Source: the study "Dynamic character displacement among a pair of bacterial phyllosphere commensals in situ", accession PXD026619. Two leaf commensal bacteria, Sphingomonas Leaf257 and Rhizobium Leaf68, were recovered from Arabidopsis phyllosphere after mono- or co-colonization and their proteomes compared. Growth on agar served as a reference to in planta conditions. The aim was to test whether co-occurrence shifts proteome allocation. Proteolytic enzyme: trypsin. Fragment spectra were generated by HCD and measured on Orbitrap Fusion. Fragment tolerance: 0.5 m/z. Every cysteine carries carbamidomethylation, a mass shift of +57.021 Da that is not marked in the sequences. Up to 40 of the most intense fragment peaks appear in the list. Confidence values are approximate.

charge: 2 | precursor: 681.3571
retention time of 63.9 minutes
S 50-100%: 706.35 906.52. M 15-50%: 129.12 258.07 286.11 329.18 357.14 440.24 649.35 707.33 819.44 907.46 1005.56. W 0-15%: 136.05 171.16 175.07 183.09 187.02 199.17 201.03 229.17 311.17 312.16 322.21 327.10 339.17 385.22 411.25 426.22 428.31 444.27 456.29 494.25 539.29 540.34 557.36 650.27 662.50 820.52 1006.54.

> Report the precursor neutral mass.
Mass (neutral) 1360.700 Da, computed as (m/z − 1.00728) × 2.

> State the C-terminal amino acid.
R = arginine.

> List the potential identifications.
- AGEVVSLGPTEFR | very high, 99%

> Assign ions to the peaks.
175.07 = y1; 322.21 = y2; 649.35 = y5; 706.35 = y6; 819.44 = y7; 906.52 = y8; 1005.56 = y9; 129.12 = b2; 258.07 = b3; 357.14 = b4; 456.29 = b5; 494.25 = y9-H2O++; 339.17 = b4-H2O; 329.18 = a4; 428.31 = a5; 650.27 = y5 M+1; 707.33 = y6 M+1; 820.52 = y7 M+1; 907.46 = y8 M+1; 1006.54 = y9 M+1

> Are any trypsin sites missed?
None.